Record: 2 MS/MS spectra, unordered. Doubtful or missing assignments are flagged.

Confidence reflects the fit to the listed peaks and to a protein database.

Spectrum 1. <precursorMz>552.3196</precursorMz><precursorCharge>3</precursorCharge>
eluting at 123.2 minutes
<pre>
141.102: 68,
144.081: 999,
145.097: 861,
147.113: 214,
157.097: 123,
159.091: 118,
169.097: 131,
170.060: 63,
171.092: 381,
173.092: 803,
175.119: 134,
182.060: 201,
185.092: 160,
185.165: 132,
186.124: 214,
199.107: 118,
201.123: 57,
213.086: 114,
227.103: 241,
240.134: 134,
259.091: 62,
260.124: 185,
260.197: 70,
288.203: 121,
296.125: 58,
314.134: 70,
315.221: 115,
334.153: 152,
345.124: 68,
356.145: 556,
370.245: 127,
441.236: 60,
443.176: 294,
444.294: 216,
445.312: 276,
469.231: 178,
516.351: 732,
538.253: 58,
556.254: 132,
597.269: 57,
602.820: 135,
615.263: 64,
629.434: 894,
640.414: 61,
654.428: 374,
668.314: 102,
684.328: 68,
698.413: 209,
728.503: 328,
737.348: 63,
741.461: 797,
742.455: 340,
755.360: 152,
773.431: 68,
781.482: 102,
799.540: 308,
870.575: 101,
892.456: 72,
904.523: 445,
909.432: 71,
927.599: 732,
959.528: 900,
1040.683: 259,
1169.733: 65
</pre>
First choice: TASPEEIGAAVLAK[Carbamidomethyl]LK
Est. probability: 90%
Peak labels: 147.113: y1, 260.197: y2, 445.312: y3, 516.351: y4, 629.434: y5, 315.221: y5^2, 728.503: y6, 799.540: y7, 870.575: y8, 927.599: y9, 1040.683: y10, 1169.733: y11, 698.413: y13^2, 173.092: b2, 260.124: b3, 615.263: b6, 909.432: b10-H2O, 145.097: a2, 157.097: int SP-CO, 185.092: int SP, 199.107: int PE-CO, 227.103: int PE, 259.091: int EE, 296.125: int SPE-H2O, 314.134: int SPE, 356.145: int PEE, 370.245: int LAK[Carbamidomethyl], 443.176: int SPEE, 469.231: int PEEI

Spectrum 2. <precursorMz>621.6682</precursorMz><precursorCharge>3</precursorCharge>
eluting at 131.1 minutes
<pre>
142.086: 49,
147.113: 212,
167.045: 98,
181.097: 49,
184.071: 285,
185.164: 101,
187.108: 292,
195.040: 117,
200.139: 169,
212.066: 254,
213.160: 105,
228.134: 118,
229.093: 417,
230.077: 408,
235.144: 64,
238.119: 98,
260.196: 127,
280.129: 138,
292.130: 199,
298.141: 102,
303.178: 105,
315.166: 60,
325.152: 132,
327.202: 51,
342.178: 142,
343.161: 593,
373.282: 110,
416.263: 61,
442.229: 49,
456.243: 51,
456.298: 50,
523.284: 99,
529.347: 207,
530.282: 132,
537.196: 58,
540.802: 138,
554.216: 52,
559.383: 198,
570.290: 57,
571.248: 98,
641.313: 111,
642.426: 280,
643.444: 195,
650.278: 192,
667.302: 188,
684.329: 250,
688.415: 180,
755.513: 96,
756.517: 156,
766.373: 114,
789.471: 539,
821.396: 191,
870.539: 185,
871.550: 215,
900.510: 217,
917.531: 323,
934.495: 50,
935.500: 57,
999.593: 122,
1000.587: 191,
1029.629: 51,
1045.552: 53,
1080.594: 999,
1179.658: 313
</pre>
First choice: NNLDNLVYQTEK[Carboxymethyl]LIK
Est. probability: 75%
Peak labels: 147.113: y1, 260.196: y2, 373.282: y3, 559.383: y4, 789.471: y6, 917.531: y7, 1080.594: y8, 540.802: y8^2, 1179.658: y9, 229.093: b2, 342.178: b3, 571.248: b5, 684.329: b6, 900.510: y7-NH3, 212.066: b2-NH3, 325.152: b3-NH3, 554.216: b5-NH3, 667.302: b6-NH3, 766.373: b7-NH3, 185.164: int LV-CO, 200.139: int NL-CO, 213.160: int LV, 228.134: int NL, 230.077: int DN, 292.130: int YQ, 327.202: int NLV, 343.161: int NLD, 442.229: int DNLV, 456.243: int LDNL, 530.282: int TEK[Carboxymethyl]L

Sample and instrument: The digestion used trypsin. Fragmentation used: HCD.